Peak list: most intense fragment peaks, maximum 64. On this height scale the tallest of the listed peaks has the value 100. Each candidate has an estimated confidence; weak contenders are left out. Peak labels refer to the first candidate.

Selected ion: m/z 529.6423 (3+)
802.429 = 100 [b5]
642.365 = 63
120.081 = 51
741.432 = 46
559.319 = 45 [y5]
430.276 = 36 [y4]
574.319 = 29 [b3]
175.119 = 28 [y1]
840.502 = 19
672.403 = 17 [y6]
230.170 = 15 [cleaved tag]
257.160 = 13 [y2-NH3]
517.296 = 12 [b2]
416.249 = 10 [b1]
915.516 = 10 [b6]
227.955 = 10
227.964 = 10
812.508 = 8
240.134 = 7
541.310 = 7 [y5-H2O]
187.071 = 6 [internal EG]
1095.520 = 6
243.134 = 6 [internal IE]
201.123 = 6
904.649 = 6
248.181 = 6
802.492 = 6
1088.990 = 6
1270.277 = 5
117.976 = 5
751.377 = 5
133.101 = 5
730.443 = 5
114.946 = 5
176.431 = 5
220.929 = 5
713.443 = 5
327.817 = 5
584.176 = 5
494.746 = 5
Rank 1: (+229.16)-WTGLDLIEGVVR, probability 99%
Elemental formula: C70[13C]4H120N17[15N]O20
Monoisotopic mass: 1585.9031 Da
Bond coverage: 8 of 11
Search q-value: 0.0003
Protein's organism: Drosophila melanogaster
Neutral mass: 1585.905 Da
Residues the ladder does not order: L4-D5, G9-V11

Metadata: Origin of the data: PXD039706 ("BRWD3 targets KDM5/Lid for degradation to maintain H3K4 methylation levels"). Derived from Drosophila melanogaster. The sample: material: embryos; time: 18-24 h after egg laying; extract: anti-HA immunoprecipitation; mixed conditions: BRWD3-HA IP and Oregon-R control IP, 3 replicates each. Protease used: trypsin. Fragmentation: HCD; instrument: Orbitrap Fusion.